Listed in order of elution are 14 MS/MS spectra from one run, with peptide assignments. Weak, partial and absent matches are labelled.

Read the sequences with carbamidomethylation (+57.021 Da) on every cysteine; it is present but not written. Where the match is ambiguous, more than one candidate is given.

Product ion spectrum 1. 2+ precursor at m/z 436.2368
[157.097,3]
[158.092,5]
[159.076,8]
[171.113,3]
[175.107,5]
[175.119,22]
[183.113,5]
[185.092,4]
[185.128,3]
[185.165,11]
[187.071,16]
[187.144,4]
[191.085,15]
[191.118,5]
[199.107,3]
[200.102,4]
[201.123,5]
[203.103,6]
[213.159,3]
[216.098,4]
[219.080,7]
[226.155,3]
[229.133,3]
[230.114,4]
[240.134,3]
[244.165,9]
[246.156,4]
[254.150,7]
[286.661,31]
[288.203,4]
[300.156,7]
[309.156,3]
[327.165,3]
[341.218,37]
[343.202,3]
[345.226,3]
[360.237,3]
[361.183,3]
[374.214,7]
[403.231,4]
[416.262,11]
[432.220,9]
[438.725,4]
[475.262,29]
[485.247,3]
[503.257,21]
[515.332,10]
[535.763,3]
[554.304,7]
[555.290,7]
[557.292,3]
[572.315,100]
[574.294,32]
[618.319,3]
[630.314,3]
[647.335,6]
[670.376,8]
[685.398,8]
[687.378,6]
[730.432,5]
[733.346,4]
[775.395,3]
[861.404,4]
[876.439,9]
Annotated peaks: 175.12 y1+, 246.16 y2+, 374.21 y3+, 475.26 y4+, 572.32 y5+, 286.66 y5++, 685.40 y6+, 343.20 y6++, 187.07 b2+, 300.16 b3+, 158.09 y1-NH3+, 229.13 y2-NH3+, 554.30 y5-H2O+, 555.29 y5-NH3+, 159.08 a2+, 171.11 internal-PT-CO, 199.11 internal-PT, 200.10 internal-QA, 230.11 internal-TQ, 309.16 internal-PTQ-H2O, 327.17 internal-PTQ
Proposed sequence: ADLPTQAR [99%]
Modified residues: none | Intensity explained: 48% | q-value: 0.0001 | Order taken from the database: A1-D2
Probable second peptide in the scan: ADIAAAADR (2+, m/z 437.22): 361.18 y3+, 432.22 y4+, 503.26 y5+, 574.29 y6+, 687.38 y7+

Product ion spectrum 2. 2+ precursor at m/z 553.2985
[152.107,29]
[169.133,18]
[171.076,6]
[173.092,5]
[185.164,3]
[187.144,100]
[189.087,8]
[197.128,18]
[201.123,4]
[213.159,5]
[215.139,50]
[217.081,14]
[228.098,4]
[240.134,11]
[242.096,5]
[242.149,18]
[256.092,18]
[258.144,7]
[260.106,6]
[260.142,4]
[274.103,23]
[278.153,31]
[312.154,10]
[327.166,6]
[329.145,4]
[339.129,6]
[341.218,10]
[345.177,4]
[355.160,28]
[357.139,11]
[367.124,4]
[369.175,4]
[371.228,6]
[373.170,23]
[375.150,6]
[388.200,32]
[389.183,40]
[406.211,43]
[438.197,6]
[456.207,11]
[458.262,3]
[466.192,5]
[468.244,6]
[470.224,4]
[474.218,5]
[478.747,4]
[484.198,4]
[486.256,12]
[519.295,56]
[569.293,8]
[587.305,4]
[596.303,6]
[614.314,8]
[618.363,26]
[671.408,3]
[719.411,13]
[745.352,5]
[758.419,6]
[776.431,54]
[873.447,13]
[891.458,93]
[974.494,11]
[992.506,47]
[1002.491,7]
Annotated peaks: 278.15 y2+, 406.21 y3+, 519.30 y4+, 618.36 y5+, 719.41 y6+, 776.43 y7+, 891.46 y8+, 992.51 y9+, 215.14 b2+, 587.31 b6+, 260.14 y2-H2O+, 388.20 y3-H2O+, 389.18 y3-NH3+, 758.42 y7-H2O+, 873.45 y8-H2O+, 974.49 y9-H2O+, 197.13 b2-H2O+, 312.15 b3-H2O+, 369.18 b4-H2O+, 470.22 b5-H2O+, 569.29 b6-H2O+, 187.14 a2+, 185.16 internal-VI-CO, 189.09 internal-TD-CO, 201.12 internal-TV, 213.16 internal-VI, 217.08 internal-TD, 240.13 internal-GTV-H2O, 242.15 internal-IQ, 256.09 internal-TDG-H2O, 258.14 internal-GTV, 260.11 internal-QM, 274.10 internal-TDG, 341.22 internal-VIQ, 371.23 internal-GTVI, 373.17 internal-DGTV, 375.15 internal-TDGT
Proposed sequence: LTDGTVIQMK [99%]
Modified residues: none | Intensity explained: 80% | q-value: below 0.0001 | Order taken from the database: M9-K10

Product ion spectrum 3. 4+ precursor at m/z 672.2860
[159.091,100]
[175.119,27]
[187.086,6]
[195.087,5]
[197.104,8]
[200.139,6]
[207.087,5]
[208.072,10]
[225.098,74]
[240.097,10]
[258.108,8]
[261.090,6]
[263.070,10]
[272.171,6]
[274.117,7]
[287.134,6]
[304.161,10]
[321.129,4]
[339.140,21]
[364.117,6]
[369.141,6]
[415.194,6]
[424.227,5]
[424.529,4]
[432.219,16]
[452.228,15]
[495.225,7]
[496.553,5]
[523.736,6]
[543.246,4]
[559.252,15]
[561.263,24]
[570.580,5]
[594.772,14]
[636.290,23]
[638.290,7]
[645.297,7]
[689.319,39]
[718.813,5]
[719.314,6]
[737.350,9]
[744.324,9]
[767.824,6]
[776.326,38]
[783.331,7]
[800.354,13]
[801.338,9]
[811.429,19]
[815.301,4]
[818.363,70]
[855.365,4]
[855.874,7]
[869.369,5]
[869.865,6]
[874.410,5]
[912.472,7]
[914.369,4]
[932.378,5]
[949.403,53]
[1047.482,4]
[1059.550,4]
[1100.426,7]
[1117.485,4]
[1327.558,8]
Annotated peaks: 175.12 y1+, 304.16 y2+, 432.22 y3+, 561.26 y4+, 689.32 y5+, 818.36 y6+, 949.40 y7+, 783.33 y20+++, 225.10 b2+, 339.14 b3+, 452.23 b4+, 638.29 b6+, 737.35 b7+, 874.41 b8+, 495.23 b9++, 523.74 b10++, 559.25 b11++, 594.77 b12++, 645.30 b13++, 718.81 b14++, 776.33 b15++, 869.37 b16++, 287.13 y2-NH3+, 415.19 y3-NH3+, 543.25 y4-H2O+, 800.35 y6-H2O+, 801.34 y6-NH3+, 932.38 y7-NH3+, 207.09 b2-H2O+, 321.13 b3-H2O+, 636.29 b13-H2O++, 197.10 a2+, 424.23 a4+, 240.10 internal-EQ-H2O, 258.11 internal-EQ, 261.09 internal-ME, 263.07 internal-M(ox)D, 364.12 internal-TM(ox)D, 159.09 immonium W, 719.31 b14++ 13C, 869.87 b16++ 13C
Proposed sequence: SHNIGEVHDGAATM(ox)DWMEQEQER [99%]
Modified residues: oxidation on M14 | Intensity explained: 83% | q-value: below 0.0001 | Order taken from the database: S1-H2, G5-E6

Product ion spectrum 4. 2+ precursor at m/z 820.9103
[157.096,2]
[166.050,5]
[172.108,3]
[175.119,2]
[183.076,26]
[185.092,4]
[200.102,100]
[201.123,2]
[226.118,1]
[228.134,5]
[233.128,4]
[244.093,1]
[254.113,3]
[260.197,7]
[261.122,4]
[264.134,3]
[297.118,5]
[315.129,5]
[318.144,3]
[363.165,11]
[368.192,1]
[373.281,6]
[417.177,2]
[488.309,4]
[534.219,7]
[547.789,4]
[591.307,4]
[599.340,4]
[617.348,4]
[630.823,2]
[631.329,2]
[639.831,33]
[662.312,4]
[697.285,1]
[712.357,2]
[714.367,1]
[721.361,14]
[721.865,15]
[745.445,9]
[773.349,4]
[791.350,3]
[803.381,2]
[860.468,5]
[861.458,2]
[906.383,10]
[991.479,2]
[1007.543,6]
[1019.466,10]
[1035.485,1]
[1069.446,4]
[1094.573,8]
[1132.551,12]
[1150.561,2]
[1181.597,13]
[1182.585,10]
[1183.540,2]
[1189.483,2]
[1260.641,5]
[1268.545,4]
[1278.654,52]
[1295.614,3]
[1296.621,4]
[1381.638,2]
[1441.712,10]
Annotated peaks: 260.20 y2+, 373.28 y3+, 488.31 y4+, 617.35 y5+, 745.45 y6+, 860.47 y7+, 1007.54 y8+, 1094.57 y9+, 547.79 y9++, 1181.60 y10+, 591.31 y10++, 1278.65 y11+, 639.83 y11++, 1441.71 y12+, 721.36 y12++, 200.10 b2+, 363.17 b3+, 1268.55 b11+, 1381.64 b12+, 599.34 y5-H2O+, 1260.64 y11-H2O+, 630.82 y11-H2O++, 712.36 y12-H2O++, 183.08 b2-NH3+, 172.11 a2+, 157.10 internal-PS-CO, 185.09 internal-PS, 233.13 internal-YP-CO, 261.12 internal-YP, 534.22 internal-PSSFD, 662.31 internal-PSSFDK, 631.33 y11-H2O++ 13C, 721.87 y12++ 13C
Proposed sequence: AQYPSSFDKEDLLK [99%]
Modified residues: none | Intensity explained: 77% | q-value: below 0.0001 | Order taken from the database: A1-Q2, L13-K14

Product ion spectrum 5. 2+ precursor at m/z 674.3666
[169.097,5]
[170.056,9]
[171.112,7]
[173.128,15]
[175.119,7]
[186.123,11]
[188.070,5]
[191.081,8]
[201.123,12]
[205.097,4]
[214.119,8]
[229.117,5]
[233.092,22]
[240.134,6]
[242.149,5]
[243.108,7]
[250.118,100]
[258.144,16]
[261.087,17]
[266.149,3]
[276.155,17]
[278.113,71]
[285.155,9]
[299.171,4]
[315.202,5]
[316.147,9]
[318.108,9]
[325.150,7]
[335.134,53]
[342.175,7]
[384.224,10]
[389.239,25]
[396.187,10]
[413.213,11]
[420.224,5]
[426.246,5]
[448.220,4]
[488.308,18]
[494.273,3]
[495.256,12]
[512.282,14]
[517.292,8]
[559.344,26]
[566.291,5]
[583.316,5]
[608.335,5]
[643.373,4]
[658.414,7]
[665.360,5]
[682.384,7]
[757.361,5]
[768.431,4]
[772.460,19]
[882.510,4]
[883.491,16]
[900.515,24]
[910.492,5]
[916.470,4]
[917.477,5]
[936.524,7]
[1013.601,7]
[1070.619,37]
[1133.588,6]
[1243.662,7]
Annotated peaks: 276.16 y2+, 389.24 y3+, 488.31 y4+, 559.34 y5+, 658.41 y6+, 772.46 y7+, 900.52 y8+, 1013.60 y9+, 1070.62 y10+, 278.11 b2+, 335.13 b3+, 448.22 b4+, 258.14 y2-H2O+, 882.51 y8-H2O+, 883.49 y8-NH3+, 608.34 y11-H2O++, 261.09 b2-NH3+, 318.11 b3-NH3+, 250.12 a2+, 420.22 a4+, 665.36 p-H2O++, 171.11 internal-GI, 186.12 internal-NV-CO, 214.12 internal-NV, 242.15 internal-IQ, 243.11 internal-QN, 285.16 internal-NVA, 299.17 internal-GIQ, 384.22 internal-NVAV, 413.21 internal-GIQN
Proposed sequence: NYGIQNVAVIEK [99%]
Modified residues: none | Intensity explained: 70% | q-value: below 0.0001 | Order taken from the database: N1-Y2, E11-K12
Probable second peptide in the scan: AGVNDYTPPAPPAGTALPGPR (3+, m/z 673.68): 175.12 y1+, 342.18 b4+, 426.25 y4+, 768.43 y8+, 936.52 y10+

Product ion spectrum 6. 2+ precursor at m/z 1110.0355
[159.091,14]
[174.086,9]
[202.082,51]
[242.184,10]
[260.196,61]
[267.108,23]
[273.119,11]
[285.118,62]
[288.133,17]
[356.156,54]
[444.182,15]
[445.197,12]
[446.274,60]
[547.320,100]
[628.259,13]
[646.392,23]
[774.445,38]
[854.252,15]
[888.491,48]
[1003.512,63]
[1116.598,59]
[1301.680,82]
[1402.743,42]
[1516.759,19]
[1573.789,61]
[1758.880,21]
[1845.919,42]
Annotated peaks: 260.20 y2+, 446.27 y3+, 547.32 y4+, 646.39 y5+, 774.45 y7+, 888.49 y8+, 1003.51 y9+, 1116.60 y10+, 1301.68 y12+, 1402.74 y13+, 1516.76 y14+, 1573.79 y15+, 1758.88 y18+, 1845.92 y19+, 202.08 b2+, 242.18 y2-H2O+, 285.12 b3-H2O+, 356.16 b4-H2O+, 628.26 b8-H2O+, 174.09 a2+, 273.12 internal-GNT, 288.13 internal-TW, 159.09 immonium W
Proposed sequence: NSTASGGAGNTGQLDNGAVTWIK [99%]
Modified residues: none | Intensity explained: 94% | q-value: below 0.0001 | Order taken from the database: N1-S2, T3-A4, G6-A8, G12-Q13, G17-A18, I22-K23

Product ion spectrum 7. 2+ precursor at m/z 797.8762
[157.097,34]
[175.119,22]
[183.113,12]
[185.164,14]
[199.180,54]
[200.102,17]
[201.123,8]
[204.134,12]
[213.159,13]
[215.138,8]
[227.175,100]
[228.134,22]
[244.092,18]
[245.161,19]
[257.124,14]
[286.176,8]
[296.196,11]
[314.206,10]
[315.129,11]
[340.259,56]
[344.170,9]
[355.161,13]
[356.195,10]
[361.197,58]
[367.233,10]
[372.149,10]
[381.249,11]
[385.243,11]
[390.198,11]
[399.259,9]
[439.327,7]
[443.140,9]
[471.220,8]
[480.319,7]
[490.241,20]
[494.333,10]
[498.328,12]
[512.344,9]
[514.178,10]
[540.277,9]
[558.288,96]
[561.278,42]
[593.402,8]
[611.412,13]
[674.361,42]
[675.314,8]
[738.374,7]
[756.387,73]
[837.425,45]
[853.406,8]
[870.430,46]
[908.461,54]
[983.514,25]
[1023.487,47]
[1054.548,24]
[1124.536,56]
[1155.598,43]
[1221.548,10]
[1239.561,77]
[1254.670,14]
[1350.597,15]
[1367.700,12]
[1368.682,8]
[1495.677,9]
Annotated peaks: 175.12 y1+, 361.20 y2+, 490.24 y3+, 561.28 y4+, 674.36 y5+, 837.43 y6+, 908.46 y7+, 1023.49 y8+, 1124.54 y9+, 1239.56 y10+, 1495.68 y13+, 157.10 b2+, 228.13 b3+, 356.20 b4+, 471.22 b5+, 344.17 y2-NH3+, 1221.55 y10-H2O+, 1350.60 y11-NH3+, 675.31 y11-H2O++, 257.12 internal-GAQ, 315.13 internal-AQD, 372.15 internal-GAQD
Proposed sequence: VGAQDTDAYLAEWR [99%]
Modified residues: none | Intensity explained: 42% | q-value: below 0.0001 | Order taken from the database: none
Probable second peptide in the scan: LILVTAINPTPAGEGK (2+, m/z 797.46): 204.13 y2+, 227.18 b2+, 340.26 b3+, 390.20 y4+, 439.33 b4+, 558.29 y6+, 611.41 b6+, 756.39 y8+, 870.43 y9+, 983.51 y10+, 1054.55 y11+, 1155.60 y12+, 1254.67 y13+

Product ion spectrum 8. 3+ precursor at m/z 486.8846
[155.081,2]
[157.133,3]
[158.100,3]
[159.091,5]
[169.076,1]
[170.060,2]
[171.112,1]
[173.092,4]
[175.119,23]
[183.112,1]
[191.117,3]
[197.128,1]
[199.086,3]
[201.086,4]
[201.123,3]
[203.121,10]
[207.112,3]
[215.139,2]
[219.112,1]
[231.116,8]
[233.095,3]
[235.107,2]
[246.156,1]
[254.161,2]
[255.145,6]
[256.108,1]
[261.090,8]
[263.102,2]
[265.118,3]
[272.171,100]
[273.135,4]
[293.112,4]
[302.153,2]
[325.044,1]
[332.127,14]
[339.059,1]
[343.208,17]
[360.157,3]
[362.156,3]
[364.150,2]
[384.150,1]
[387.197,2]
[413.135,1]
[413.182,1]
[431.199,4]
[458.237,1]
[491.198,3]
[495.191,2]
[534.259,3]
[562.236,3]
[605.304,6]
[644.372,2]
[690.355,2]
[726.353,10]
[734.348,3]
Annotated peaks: 175.12 y1+, 272.17 y2+, 387.20 y3+, 605.30 y5+, 734.35 y6+, 231.12 b2+, 362.16 b3+, 491.20 b4+, 562.24 b5+, 254.16 y2-H2O+, 255.15 y2-NH3+, 203.12 a2+, 173.09 internal-EA-CO, 191.12 internal-AF-CO, 201.09 internal-EA, 207.11 internal-AY-CO, 219.11 internal-AF, 233.10 internal-ME-CO, 235.11 internal-AY, 261.09 internal-ME, 263.10 internal-FD, 265.12 internal-YE-CO, 293.11 internal-YE, 332.13 internal-MEA, 360.16 internal-VME, 364.15 internal-EAY, 495.19 internal-MEAY
Proposed sequence: MVMEAYEAFDPR [99%]
Modified residues: none | Intensity explained: 74% | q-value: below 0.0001 | Order taken from the database: M1-V2, A8-F9

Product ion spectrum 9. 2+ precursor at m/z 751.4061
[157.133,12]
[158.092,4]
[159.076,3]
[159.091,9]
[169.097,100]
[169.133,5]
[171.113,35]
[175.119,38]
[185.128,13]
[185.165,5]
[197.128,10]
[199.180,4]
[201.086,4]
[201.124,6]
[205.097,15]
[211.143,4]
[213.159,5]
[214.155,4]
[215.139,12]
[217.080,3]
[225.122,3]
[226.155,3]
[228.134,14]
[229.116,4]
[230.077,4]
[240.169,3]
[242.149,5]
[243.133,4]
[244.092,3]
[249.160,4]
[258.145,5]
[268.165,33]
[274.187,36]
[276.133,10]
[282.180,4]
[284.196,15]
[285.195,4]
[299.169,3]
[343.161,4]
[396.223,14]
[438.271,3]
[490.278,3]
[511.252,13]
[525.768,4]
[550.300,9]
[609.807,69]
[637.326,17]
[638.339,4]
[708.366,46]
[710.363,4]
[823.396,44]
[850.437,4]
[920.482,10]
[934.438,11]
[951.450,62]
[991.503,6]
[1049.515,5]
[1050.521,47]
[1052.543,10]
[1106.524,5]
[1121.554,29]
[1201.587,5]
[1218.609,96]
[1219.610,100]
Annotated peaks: 175.12 y1+, 274.19 y2+, 550.30 y4+, 637.33 y5+, 708.37 y6+, 823.40 y7+, 951.45 y8+, 1050.52 y9+, 525.77 y9++, 1121.55 y10+, 1218.61 y11+, 609.81 y11++, 171.11 b2+, 284.20 b3+, 158.09 y1-NH3+, 1201.59 y11-NH3+, 159.08 internal-AS, 169.10 internal-PA, 201.12 internal-EV-CO, 211.14 internal-IP, 228.13 internal-VQ, 229.12 internal-EV, 244.09 internal-QD, 268.17 internal-PAV, 282.18 internal-IPA, 299.17 internal-AVQ, 343.16 internal-VQD, 396.22 internal-PAVQ, 511.25 internal-PAVQD, 1219.61 y11+ 13C
Proposed sequence: GLIPAVQDASFEVR [99%]
Modified residues: none | Intensity explained: 80% | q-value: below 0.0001 | Order taken from the database: G1-L2, F11-E12

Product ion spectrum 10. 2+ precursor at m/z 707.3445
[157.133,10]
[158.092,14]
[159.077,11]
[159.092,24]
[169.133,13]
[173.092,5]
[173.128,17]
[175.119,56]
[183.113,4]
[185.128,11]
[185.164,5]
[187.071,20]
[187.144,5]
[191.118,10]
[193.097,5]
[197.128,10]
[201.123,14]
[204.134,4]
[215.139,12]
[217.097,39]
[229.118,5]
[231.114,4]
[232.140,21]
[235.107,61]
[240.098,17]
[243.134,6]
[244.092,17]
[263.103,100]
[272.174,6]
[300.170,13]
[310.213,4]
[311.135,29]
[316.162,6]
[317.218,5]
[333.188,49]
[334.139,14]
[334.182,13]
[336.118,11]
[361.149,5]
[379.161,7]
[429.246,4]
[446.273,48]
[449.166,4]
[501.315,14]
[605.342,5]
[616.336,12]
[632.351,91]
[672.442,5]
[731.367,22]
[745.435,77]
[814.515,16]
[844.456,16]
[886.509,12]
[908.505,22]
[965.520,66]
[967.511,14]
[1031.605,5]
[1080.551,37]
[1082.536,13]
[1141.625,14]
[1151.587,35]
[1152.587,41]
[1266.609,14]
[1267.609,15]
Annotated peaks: 175.12 y1+, 232.14 y2+, 333.19 y3+, 446.27 y4+, 632.35 y5+, 745.44 y6+, 908.51 y7+, 965.52 y8+, 1080.55 y9+, 1151.59 y10+, 1266.61 y11+, 263.10 b2+, 334.14 b3+, 449.17 b4+, 158.09 y1-NH3+, 316.16 y3-NH3+, 429.25 y4-NH3+, 235.11 a2+, 159.08 internal-TG, 187.07 internal-DA, 187.14 internal-IT-CO, 197.13 internal-IT-H2O, 215.14 internal-IT, 244.09 internal-ADG, 272.17 internal-LW-CO, 300.17 internal-LW, 336.12 internal-DGY, 159.09 immonium W, 1152.59 y10+ 13C, 1267.61 y11+ 13C
Proposed sequence: FDADGYLWITGR [99%]
Modified residues: none | Intensity explained: 70% | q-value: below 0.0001 | Order taken from the database: none

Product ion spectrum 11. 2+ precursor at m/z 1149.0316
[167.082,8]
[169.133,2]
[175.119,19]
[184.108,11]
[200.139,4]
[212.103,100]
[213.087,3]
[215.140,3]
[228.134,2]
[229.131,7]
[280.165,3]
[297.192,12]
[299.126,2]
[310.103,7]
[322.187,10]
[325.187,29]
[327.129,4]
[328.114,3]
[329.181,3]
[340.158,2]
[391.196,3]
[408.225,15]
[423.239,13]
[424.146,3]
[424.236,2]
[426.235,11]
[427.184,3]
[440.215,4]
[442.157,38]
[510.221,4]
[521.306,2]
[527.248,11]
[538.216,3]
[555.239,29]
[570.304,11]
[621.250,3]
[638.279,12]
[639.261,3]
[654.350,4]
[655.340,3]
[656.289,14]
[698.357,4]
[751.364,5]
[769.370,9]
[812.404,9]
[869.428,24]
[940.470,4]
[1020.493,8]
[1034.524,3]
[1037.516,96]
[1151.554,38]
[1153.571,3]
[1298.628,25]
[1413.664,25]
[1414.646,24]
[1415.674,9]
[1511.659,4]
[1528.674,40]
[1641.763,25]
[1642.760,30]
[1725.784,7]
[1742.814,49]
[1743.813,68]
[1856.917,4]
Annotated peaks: 175.12 y1+, 322.19 y2+, 423.24 y3+, 570.30 y4+, 698.36 y5+, 812.40 y6+, 869.43 y7+, 940.47 y8+, 1037.52 y9+, 1151.55 y10+, 1298.63 y11+, 1413.66 y12+, 1528.67 y13+, 1641.76 y14+, 1742.81 y15+, 328.11 b3+, 442.16 b4+, 555.24 b5+, 656.29 b6+, 769.37 b7+, 1020.49 y9-NH3+, 1511.66 y13-NH3+, 1725.78 y15-NH3+, 310.10 b3-H2O+, 424.15 b4-H2O+, 538.22 b5-NH3+, 638.28 b6-H2O+, 639.26 b6-NH3+, 751.36 b7-H2O+, 527.25 a5+, 184.11 internal-PN-CO, 200.14 internal-NI-CO, 212.10 internal-PN, 213.09 internal-DP, 215.14 internal-IT, 228.13 internal-NI, 325.19 internal-PNI, 327.13 internal-DPN, 329.18 internal-NIT, 426.24 internal-PNIT, 440.22 internal-DPNI, 654.35 internal-PNITLD, 1642.76 y14+ 13C, 1743.81 y15+ 13C
Proposed sequence: DDPNITLDDFNPAGNQFTFR [98%]
Modified residues: none | Intensity explained: 88% | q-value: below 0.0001 | Order taken from the database: D1-P3

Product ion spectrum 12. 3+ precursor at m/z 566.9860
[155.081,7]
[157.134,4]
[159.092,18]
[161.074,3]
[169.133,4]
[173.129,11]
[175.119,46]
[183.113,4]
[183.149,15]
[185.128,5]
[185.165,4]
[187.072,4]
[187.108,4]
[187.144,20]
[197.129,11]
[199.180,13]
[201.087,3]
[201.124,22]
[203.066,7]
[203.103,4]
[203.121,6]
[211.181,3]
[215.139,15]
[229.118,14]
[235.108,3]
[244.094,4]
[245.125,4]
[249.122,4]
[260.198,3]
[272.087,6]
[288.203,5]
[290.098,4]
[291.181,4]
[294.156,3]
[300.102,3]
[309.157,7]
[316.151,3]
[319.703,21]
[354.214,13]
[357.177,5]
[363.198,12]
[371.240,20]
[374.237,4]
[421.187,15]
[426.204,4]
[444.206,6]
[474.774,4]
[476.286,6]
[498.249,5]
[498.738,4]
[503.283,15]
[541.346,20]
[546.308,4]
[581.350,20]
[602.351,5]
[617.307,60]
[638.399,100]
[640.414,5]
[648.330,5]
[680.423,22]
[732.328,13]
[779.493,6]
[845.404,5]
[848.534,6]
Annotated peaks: 175.12 y1+, 371.24 y3+, 541.35 y5+, 638.40 y6+, 319.70 y6++, 848.53 y8+, 203.07 b2+, 290.10 b3+, 354.21 y3-NH3+, 272.09 b3-H2O+, 316.15 internal-DSL
Proposed sequence: SDSLFTLSPIPGIPVR [90%]
Modified residues: none | Intensity explained: 35% | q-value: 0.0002 | Order taken from the database: S1-D2, L4-S8, P9-I10, G12-I13, P14-V15

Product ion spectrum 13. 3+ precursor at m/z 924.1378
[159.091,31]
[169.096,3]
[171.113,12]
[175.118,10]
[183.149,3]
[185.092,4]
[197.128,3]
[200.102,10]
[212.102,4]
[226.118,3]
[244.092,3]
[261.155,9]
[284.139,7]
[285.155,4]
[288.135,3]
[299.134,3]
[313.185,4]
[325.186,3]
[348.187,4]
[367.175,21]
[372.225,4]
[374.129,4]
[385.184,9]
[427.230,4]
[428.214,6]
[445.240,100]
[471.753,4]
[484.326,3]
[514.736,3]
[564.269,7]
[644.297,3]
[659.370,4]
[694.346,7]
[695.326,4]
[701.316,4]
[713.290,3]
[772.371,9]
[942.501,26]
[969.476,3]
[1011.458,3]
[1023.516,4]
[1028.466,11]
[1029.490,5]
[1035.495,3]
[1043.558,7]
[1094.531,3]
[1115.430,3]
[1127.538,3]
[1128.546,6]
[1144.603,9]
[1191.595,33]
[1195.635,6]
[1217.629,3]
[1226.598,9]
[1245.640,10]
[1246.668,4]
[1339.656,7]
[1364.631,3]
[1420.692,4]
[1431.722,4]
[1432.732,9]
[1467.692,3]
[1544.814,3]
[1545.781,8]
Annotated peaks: 261.16 y2+, 348.19 y3+, 445.24 y4+, 659.37 y6+, 942.50 y8+, 471.75 y8++, 1043.56 y9+, 1144.60 y10+, 1245.64 y11+, 1431.72 y12+, 1544.81 y13+, 171.11 b2+, 285.16 b3+, 1028.47 b11+, 1127.54 b12+, 1226.60 b13+, 427.23 y4-H2O+, 428.21 y4-NH3+, 1191.60 y22-NH3++, 185.09 internal-PS, 200.10 internal-AQ, 244.09 internal-DGA, 284.14 internal-PW, 288.14 internal-WT, 299.13 internal-PSN, 367.18 internal-TPW-H2O, 374.13 internal-NSGD, 385.18 internal-TPW, 159.09 immonium W
Proposed sequence: AVNSGDLDGAQVVIWTTTPWTIPSNK [99%]
Modified residues: none | Intensity explained: 69% | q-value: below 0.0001 | Order taken from the database: A1-V2, S4-Q11, P19-W20, T21-I22, N25-K26

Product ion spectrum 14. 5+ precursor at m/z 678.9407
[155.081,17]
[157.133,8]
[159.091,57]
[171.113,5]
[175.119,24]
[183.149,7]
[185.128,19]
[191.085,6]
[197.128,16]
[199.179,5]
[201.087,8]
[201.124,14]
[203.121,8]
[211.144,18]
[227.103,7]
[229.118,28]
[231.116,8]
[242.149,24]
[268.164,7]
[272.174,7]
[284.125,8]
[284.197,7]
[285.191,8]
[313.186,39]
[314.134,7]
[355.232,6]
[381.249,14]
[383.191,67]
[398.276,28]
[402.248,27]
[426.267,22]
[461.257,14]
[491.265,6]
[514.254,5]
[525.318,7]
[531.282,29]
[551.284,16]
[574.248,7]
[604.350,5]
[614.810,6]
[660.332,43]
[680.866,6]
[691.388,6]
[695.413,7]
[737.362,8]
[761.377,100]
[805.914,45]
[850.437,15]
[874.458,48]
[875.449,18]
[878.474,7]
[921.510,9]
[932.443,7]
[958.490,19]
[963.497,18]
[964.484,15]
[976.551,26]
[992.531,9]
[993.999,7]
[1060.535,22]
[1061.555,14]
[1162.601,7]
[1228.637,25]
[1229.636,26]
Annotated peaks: 525.32 y5+, 695.41 y7+, 921.51 y9+, 461.26 y9++, 958.49 y18++, 994.00 y19++, 932.44 b9+, 201.12 y2-NH3+
Proposed sequence: SSPYPTDIALMVEAPIFHVNGDDPEAVVHAAK [60%] or something else [40%]
Probable second peptide in the scan: AALGLPGIDPAWITEEGGLR (3+, m/z 679.37): 175.12 y1+, 313.19 b4+, 426.27 b5+, 531.28 y5+, 761.38 y7+, 874.46 y8+, 1060.54 y9+

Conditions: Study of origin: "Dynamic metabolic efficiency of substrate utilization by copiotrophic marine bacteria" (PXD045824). Species in the dataset: Alteromonas macleodii and Ruegeria pomeroyi DSS-3. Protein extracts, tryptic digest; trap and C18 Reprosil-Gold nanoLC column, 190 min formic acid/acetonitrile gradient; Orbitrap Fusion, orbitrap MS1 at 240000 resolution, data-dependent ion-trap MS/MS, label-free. Peptides were generated by digestion with trypsin. MS instrument: Orbitrap Fusion.